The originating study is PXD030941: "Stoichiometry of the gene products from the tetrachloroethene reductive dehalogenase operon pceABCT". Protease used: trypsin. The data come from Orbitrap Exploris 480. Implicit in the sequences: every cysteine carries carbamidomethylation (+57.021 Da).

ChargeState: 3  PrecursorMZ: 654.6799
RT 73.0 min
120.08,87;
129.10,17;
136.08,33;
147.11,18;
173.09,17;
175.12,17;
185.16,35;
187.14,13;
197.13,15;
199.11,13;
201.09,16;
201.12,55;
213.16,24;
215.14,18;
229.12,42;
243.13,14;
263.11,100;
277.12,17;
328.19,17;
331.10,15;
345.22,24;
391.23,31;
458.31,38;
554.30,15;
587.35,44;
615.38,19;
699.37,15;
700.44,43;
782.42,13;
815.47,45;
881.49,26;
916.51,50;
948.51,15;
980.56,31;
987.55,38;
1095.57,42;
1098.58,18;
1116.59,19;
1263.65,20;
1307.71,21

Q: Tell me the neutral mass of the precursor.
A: Mass (neutral) 1961.018 Da, computed as (m/z − 1.00728) × 3.

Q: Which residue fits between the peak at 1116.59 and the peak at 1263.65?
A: The step is 147.06; phenylalanine (F) has residue mass 147.07 and matches it.

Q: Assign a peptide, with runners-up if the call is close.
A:
* AEGQSLIFEATDLEIGIR (high, 99%)

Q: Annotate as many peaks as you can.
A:
120.08  imm. F
173.09  a2
175.12  y1
201.09  b2
201.12  internal SL
215.14  internal LE-CO
229.12  internal DL
243.13  internal LE
277.12  internal FE
345.22  y3
458.31  y4
587.35  y5
699.37  b7
700.44  y6
815.47  y7
916.51  y8
987.55  y9
1098.58  y10-H2O
1116.59  y10
1263.65  y11

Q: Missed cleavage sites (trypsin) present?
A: Missed cleavages: none.

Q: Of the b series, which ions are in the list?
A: b2 and b7.